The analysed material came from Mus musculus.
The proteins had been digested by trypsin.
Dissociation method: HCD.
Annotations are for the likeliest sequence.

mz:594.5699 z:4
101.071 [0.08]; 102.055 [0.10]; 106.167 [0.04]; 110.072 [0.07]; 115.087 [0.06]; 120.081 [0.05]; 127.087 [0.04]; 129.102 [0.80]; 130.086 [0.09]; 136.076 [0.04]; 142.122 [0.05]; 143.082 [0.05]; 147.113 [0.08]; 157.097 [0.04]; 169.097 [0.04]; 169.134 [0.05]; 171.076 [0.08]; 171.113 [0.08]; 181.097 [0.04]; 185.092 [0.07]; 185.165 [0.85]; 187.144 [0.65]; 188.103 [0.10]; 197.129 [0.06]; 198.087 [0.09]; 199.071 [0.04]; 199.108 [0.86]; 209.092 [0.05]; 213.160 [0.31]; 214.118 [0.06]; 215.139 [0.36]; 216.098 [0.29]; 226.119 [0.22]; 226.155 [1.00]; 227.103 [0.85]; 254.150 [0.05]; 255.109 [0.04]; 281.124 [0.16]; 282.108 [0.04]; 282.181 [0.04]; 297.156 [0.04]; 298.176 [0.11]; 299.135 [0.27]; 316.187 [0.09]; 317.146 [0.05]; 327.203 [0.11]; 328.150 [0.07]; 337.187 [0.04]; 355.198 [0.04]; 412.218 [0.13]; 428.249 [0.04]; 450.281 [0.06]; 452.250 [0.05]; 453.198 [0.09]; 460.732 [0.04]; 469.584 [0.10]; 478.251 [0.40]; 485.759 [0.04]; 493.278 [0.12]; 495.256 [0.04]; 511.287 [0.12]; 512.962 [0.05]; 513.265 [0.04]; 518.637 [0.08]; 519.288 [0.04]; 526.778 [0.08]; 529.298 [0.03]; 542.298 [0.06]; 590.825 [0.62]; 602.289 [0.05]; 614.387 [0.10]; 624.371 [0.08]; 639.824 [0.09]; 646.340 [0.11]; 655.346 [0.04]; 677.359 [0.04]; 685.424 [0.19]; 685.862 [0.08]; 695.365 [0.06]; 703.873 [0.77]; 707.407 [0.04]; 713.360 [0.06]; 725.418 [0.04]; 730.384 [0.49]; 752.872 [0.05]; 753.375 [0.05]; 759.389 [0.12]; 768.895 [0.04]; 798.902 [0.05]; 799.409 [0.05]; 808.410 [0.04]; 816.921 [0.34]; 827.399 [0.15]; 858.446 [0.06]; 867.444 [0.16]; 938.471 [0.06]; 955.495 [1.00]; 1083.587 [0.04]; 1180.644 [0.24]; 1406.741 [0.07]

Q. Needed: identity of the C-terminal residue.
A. K, that is, lysine.

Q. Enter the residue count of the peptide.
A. Peptide length = 21 residues.

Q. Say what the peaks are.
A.
ion	m/z
imm Q	101.071
imm E	102.055
y1-H2O	129.102
y1-NH3	130.086
y1	147.113
int(TP-CO)	171.113
int(TP-H2O)	181.097
a2	185.165
int(TI-CO)	187.144
int(NT-CO)	188.103
int(TI-H2O)	197.129
int(NT-H2O)	198.087
int(TP)	199.108
int(PE-H2O)	209.092
b2	213.160
int(VN)	214.118
int(TI)	215.139
int(NT)	216.098
int(PQ)	226.119
int(PK)	226.155
int(PE)	227.103
int(PNS-H2O)	281.124
int(TTI-H2O)	298.176
int(PNS)	299.135
int(TTI)	316.187
int(NTT)	317.146
b3	327.203
int(TPE)	328.150
int(EPK-H2O)	337.187
int(EPK)	355.198
b4	428.249
int(PEPK)	452.250
int(PEPE)	453.198
y12^3	469.584
y8^2	478.251
b5-H2O	511.287
y4	519.288
b5	529.298
y9^2	542.298
y10^2	590.825
b6-H2O	624.371
y11-H2O^2	646.340
y11^2	655.346
int(PEPKPQ)	677.359
y12-NH3^2	695.365
y12^2	703.873
y6-NH3	713.360
b7-H2O	725.418
y6	730.384
y13-H2O^2	759.389
y14-NH3^2	808.410
y14^2	816.921
y7	858.446
y15^2	867.444
y8-NH3	938.471
y8	955.495
y9	1083.587
y10	1180.644
y12	1406.741

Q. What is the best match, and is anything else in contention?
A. {"LVNTTITPEPEPKPQPNSREK": "firm, 99%"}

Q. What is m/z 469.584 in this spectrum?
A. The signal at m/z 469.584 corresponds to y12^3, namely the last 12 residues (PEPKPQPNSREK), charge 3+.

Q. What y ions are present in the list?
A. y1, y4, y6, y7, y8, y9, y10, y11, y12, y14 and y15.